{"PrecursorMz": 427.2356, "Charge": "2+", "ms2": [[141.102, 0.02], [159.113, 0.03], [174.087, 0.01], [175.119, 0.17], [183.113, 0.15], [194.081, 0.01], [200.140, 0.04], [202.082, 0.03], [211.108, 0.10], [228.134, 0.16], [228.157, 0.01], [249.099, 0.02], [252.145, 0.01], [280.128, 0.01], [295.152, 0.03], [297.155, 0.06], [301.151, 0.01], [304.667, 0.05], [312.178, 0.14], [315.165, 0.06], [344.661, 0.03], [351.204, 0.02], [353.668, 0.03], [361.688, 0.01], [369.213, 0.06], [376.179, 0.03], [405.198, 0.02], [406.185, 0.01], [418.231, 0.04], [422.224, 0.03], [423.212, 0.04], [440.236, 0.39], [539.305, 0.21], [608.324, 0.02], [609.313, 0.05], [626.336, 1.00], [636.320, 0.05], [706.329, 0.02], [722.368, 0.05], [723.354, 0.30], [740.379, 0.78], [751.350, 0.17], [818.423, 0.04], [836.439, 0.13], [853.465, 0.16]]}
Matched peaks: 175.119 = y1 | 312.178 = y2 | 440.236 = y3 | 539.305 = y4 | 626.336 = y5 | 740.379 = y6 | 228.134 = b2 | 315.165 = b3 | 295.152 = y2-NH3 | 422.224 = y3-H2O | 423.212 = y3-NH3 | 608.324 = y5-H2O | 609.313 = y5-NH3 | 304.667 = y5-H2O++ | 722.368 = y6-H2O | 723.354 = y6-NH3 | 361.688 = y6-H2O++ | 211.108 = b2-NH3 | 297.155 = b3-H2O | 200.140 = a2 | 418.231 = precursor-H2O++ | 853.465 = precursor | 174.087 = internal NS-CO | 202.082 = internal NS | 301.151 = internal NSV
Hits:
1. LNSVQHR (confidence 0.99)
Chemical formula: C35H60N14O11; Protein: Acetyl-CoA carboxylase 1 (ACACA, Q13085); Position in protein: 1163-1169; Neutral mass: 852.457 Da; Specificity: one end was not made by the enzyme; Residues whose order the peaks leave open: none

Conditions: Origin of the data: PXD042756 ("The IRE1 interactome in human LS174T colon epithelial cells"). The biological material was derived from Homo sapiens. Sample details: strain: LS174T; material: colon epithelial cell line. Protease for the digest: trypsin. Instrument = Q Exactive. The peak lists were processed by MaxQuant, which moves fragments of known charge to their 1+ m/z.